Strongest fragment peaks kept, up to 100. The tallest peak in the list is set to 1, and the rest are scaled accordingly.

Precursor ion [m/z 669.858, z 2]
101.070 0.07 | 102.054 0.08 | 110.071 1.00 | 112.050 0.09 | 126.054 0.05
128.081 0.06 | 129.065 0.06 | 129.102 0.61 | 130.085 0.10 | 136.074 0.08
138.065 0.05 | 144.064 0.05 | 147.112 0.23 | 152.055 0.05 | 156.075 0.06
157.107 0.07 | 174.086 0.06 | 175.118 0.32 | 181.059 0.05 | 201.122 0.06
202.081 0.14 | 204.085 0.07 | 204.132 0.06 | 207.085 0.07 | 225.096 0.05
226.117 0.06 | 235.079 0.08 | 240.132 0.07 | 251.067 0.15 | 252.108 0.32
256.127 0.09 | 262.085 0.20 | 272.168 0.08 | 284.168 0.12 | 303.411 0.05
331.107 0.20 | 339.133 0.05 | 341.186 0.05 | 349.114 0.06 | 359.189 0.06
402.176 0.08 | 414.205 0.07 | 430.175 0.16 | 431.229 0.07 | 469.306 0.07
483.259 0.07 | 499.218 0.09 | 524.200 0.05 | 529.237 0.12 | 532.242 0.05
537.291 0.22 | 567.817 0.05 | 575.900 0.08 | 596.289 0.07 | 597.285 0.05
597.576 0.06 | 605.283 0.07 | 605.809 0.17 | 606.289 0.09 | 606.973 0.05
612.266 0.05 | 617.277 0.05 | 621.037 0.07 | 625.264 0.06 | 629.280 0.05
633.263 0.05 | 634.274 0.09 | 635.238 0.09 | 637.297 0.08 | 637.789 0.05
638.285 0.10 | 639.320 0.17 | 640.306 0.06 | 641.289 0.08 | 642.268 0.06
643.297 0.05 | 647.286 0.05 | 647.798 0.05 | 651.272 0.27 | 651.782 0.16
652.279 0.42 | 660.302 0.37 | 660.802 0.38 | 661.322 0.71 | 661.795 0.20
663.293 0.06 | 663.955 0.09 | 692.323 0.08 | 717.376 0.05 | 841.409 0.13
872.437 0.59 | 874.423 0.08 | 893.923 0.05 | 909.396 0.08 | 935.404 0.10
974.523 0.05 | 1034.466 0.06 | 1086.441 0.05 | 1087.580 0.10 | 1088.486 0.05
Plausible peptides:
1. HNLEKVEGERK (prob. 90%)
Chemical formula: C56H95N19O19
Monoisotopic mass: 1337.7052 Da
Matched intensity: 20%
Bonds covered: 4 of 10
Measured neutral mass: 1337.701 Da
Peak assignments: {"y1": 147.11, "y6": 717.38, "y8": 974.52, "b2": 252.11, "y1-H2O": 129.10, "y1-NH3": 130.09, "b2-NH3": 235.08, "imm. E": 102.05, "imm. H": 110.07}

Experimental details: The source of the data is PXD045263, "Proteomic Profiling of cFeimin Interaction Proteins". Origin (species): Homo sapiens. Experimental condition: strain: HSkMC; material: skeletal muscle cells; genotype: overexpression of Flag-tagged cFeimin; treatment: adenoviral infection; bait Flag-cFeimin; time: 48 h differentiation; extract: anti-Flag (DYKDDDK) agarose pull-down; fraction: gel region 75-150 kDa. Proteolytic enzyme: trypsin. Spectra were recorded on Orbitrap Fusion using HCD fragmentation.